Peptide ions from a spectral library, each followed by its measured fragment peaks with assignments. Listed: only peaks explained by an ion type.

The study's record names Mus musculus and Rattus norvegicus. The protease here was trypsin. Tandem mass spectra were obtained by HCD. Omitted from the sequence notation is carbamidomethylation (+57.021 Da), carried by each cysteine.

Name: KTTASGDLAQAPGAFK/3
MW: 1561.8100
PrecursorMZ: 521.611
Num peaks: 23
101.071 24 Imm-Q
120.081 32 Imm-F
129.102 82 y1-H2O
130.086 31 y1-NH3
147.113 55 y1
155.081 10 int(PG)
200.103 14 int(AQ)
226.118 25 int(APG)
260.150 25 y5^2+
294.180 20 y2
373.185 15 int(PGAF)
422.238 15 y4
423.225 10 b9^2+
519.292 100 y5
590.329 46 y6
661.313 79 b7
701.360 33 y7-NH3
718.387 21 y7
746.405 14 a8
756.384 8 b8-H2O
774.396 56 b8
789.422 15 y8
845.431 20 b9
Match confidence: 0.99

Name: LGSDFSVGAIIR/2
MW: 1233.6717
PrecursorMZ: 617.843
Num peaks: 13
120.081 68 Imm-F
171.113 50 b2
175.119 62 y1
258.144 13 b3
373.171 14 b4
529.345 91 y5
628.413 40 y6
688.328 16 b7-H2O
715.445 100 y7
862.509 41 y8
977.530 19 y9
1064.573 17 y10
1121.590 40 y11
Match confidence: 0.99

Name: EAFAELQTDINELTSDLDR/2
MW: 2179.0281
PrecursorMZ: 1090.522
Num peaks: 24
101.071 10 Imm-Q
120.081 100 Imm-F
173.092 16 a2
175.119 26 y1
201.087 37 b2
330.143 20 b3-H2O
348.155 33 b3
401.179 19 b4-H2O
403.229 14 y3
419.192 12 b4
530.221 13 b5-H2O
548.231 16 b5
605.288 16 y5
661.321 14 b6
706.331 24 y6
819.423 16 y7
948.464 13 y8
1062.506 25 y9
1175.581 18 y10
1290.622 17 y11
1391.663 33 y12
1502.712 13 y13-NH3
1519.737 15 y13
1632.800 13 y14
Match confidence: 0.99